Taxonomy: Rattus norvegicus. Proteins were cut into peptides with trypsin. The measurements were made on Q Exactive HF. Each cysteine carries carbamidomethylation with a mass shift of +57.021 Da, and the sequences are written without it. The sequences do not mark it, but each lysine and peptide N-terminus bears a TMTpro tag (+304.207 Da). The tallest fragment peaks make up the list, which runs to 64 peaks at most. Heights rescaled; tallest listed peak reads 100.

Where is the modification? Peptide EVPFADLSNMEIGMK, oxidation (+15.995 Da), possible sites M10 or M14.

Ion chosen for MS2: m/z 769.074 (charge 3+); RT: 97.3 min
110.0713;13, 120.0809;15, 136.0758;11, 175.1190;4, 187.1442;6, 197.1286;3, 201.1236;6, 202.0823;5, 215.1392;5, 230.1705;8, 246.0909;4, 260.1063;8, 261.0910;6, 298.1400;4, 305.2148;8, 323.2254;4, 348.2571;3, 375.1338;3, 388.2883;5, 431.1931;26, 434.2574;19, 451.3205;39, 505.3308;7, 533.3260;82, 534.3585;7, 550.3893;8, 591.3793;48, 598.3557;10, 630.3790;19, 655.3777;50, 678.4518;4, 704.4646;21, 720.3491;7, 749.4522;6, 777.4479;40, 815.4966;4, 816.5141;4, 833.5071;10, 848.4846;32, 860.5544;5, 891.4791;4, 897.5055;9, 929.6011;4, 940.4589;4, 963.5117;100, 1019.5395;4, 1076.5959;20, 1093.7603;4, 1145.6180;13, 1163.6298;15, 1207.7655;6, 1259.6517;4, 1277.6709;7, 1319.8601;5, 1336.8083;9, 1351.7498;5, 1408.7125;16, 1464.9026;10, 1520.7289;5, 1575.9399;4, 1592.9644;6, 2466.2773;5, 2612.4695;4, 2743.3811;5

The site is M14: EVPFADLSNMEIGM[+15.9949]K. There is a fit between y2+ at 598.3557, y3+ at 655.3777 and b10+ at 1408.7125 and M14, and none between y2+ at 598.3557, y3+ at 655.3777 and b10+ at 1408.7125 and M10.

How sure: 99%
Assigned peaks:
m/z 451.3205: y1+
m/z 598.3557: y2+
m/z 655.3777: y3+
m/z 897.5055: y5+
m/z 434.2574: b1+
m/z 533.3260: b2+
m/z 630.3790: b3+
m/z 777.4479: b4+
m/z 848.4846: b5+
m/z 963.5117: b6+
m/z 1076.5959: b7+
m/z 1163.6298: b8+
m/z 1277.6709: b9+
m/z 1408.7125: b10+
m/z 534.3585: y2-CH4SO+
m/z 591.3793: y3-CH4SO+
m/z 704.4646: y4-CH4SO+
m/z 833.5071: y5-CH4SO+
m/z 1145.6180: b8-H2O+
m/z 1259.6517: b9-H2O+
m/z 1520.7289: b11-NH3+
m/z 505.3308: a2+
m/z 749.4522: a4+
m/z 197.1286: int VP
m/z 201.1236: int LS
m/z 202.0823: int SN
m/z 246.0909: int NM
m/z 261.0910: int ME
m/z 375.1338: int NME
m/z 431.1931: int PFAD
m/z 120.0809: Imm-F
m/z 305.2148: tag ion